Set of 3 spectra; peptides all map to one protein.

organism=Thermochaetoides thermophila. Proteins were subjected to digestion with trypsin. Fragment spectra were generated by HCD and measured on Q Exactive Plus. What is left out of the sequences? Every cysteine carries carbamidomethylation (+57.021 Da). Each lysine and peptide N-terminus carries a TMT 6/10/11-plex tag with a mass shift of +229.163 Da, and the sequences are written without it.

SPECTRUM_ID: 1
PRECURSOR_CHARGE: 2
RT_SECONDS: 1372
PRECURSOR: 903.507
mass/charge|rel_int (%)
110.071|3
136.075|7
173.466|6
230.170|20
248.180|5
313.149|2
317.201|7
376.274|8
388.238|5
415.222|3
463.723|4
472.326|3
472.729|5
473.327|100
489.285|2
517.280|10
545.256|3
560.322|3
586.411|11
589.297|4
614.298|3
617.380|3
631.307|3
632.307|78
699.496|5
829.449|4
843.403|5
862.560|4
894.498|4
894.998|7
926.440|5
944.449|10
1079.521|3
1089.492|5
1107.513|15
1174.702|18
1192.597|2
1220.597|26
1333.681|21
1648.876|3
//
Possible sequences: {"SAEDPNTYLIPK": "confident"}
Annotation:
376.274,y1+
473.327,y2+
586.411,y3+
699.496,y4+
862.560,y5+
1174.702,y8+
317.201,b1+
388.238,b2+
517.280,b3+
632.307,b4+
843.403,b6+
944.449,b7+
1107.513,b8+
1220.597,b9+
1333.681,b10+
614.298,b4-H2O+
926.440,b7-H2O+
489.285,a3+
1079.521,a8+
1192.597,a9+
894.498,p-H2O++
894.998,p-NH3++
313.149,int PNT
589.297,int PNTYL
136.075,immonium Y
230.170,intact tag

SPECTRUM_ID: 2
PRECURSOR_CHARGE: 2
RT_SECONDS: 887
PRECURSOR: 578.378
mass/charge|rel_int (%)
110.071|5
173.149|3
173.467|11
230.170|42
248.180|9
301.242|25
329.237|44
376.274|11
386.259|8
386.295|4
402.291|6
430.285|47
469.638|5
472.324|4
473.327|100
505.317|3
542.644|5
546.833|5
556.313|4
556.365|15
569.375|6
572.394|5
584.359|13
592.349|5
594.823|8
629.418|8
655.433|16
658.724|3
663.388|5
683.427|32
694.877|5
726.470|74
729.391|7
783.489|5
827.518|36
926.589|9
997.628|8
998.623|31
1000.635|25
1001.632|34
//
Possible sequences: {"VTPGVPK": "confident"}
Annotation:
376.274,y1+
473.327,y2+
572.394,y3+
629.418,y4+
726.470,y5+
827.518,y6+
329.237,b1+
430.285,b2+
584.359,b4+
683.427,b5+
301.242,a1+
402.291,a2+
556.365,a4+
655.433,a5+
569.375,p-H2O++
230.170,intact tag

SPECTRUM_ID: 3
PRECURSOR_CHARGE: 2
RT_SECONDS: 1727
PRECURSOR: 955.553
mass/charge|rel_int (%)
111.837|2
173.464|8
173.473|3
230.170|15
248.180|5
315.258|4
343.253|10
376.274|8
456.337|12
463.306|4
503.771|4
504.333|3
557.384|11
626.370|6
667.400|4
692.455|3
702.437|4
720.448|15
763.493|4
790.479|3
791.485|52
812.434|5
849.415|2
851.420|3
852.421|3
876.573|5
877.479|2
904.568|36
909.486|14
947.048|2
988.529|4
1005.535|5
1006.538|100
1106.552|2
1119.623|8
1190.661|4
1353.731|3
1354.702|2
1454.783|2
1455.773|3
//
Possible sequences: {"LLTYAIPPGEYSK": "confident"}
Annotation:
376.274,y1+
463.306,y2+
626.370,y3+
812.434,y5+
909.486,y6+
1006.538,y7+
503.771,y7++
1119.623,y8+
1190.661,y9+
1353.731,y10+
343.253,b1+
456.337,b2+
557.384,b3+
720.448,b4+
791.485,b5+
904.568,b6+
988.529,y7-H2O+
702.437,b4-H2O+
315.258,a1+
692.455,a4+
763.493,a5+
876.573,a6+
947.048,p-NH3++
230.170,intact tag

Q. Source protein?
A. Pentafunctional AROM polypeptide (CTHT_0008860, G0S061, Chaetomium thermophilum).